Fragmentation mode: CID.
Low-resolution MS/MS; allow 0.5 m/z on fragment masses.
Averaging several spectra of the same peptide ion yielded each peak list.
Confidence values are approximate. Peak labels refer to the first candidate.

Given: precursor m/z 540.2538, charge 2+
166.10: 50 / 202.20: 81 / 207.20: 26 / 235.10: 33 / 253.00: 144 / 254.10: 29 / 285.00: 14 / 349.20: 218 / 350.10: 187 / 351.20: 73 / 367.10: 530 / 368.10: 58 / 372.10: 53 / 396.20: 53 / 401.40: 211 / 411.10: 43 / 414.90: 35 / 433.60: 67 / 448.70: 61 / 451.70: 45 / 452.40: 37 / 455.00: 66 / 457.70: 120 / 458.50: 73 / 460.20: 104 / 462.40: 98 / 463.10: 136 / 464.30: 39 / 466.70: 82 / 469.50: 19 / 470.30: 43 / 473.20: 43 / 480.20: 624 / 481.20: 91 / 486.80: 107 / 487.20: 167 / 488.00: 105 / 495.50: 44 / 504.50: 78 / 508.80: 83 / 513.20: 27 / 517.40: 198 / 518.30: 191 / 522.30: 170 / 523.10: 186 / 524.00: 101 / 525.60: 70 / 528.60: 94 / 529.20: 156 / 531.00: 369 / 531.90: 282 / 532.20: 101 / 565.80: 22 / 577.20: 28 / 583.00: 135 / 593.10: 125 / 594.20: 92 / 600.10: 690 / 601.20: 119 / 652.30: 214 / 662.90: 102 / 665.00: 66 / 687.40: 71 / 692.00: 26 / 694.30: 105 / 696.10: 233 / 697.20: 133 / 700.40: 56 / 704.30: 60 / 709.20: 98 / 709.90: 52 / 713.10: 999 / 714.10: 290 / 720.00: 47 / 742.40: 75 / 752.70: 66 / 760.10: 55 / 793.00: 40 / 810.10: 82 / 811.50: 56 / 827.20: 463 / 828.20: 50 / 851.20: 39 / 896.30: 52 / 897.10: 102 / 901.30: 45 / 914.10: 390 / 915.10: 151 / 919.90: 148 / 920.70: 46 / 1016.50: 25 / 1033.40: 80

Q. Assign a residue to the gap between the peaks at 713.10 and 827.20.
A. The gap comes to 114.10. The residue that fits is asparagine (N), residue mass 114.04.

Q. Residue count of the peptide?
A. The peptide has 10 residues.

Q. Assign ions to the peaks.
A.
y1: 166.10
y2: 253.00
y3: 367.10
y3 M+1: 368.10
b4: 372.10
y4-NH3: 463.10
y4-NH3 M+1: 464.30
y4: 480.20
y4 M+1: 481.20
b5: 487.20
precursor-H2O++: 531.00
y5: 593.10
b6: 600.10
b6 M+1: 601.20
b7-NH3: 696.10
b7-NH3 M+1: 697.20
b7: 713.10
b7 M+1: 714.10
b8: 827.20
b8 M+1: 828.20
b9-H2O: 896.30
b9: 914.10
b9 M+1: 915.10

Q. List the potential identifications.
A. AANDDLLNSF (0.99)

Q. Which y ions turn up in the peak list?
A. y1, y2, y3, y4 and y5.

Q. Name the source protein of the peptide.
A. Autonomous glycyl radical cofactor (grcA, P68066), residues 10 to 19.